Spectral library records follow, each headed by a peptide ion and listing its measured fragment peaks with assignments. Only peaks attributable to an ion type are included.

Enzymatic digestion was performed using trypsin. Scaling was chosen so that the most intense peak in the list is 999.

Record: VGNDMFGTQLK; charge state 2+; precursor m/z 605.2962
243.142 70 a3
287.094 107 GND internal
369.139 88 b4-NH3
386.162 385 b4
489.210 54 a5
489.295 152 y4
500.187 61 b5-NH3
517.205 80 b5
527.250 55 y9^2
546.318 716 y5
546.760 70 y10-H2O^2
596.289 186 precursor-H2O^2
675.376 107 y6-H2O
693.387 999 y6
824.429 354 y7
939.455 198 y8
1053.508 64 y9
1110.524 291 y10
Estimated confidence: 99%

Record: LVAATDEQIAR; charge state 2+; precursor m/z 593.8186
284.192 100 b3
359.237 47 y3
537.279 53 y10^2
616.336 222 y5
731.362 268 y6
832.409 435 y7
903.453 286 y8
956.473 141 y9-H2O
974.485 999 y9
Estimated confidence: 99%

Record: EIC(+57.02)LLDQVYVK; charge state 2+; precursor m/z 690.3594
343.160 202 DQV internal
375.163 116 a3
385.148 775 b3-H2O
403.160 893 b3
409.241 492 y3
498.236 219 b4-H2O
508.303 416 y4
516.252 108 b4
560.295 106 y9-H2O^2
625.848 121 y10^2
629.322 143 b5
636.358 315 y5
744.345 251 b6
751.396 999 y6
847.467 113 y7-NH3
854.398 103 b7-H2O
864.478 741 y7
977.567 175 y8
Estimated confidence: 99%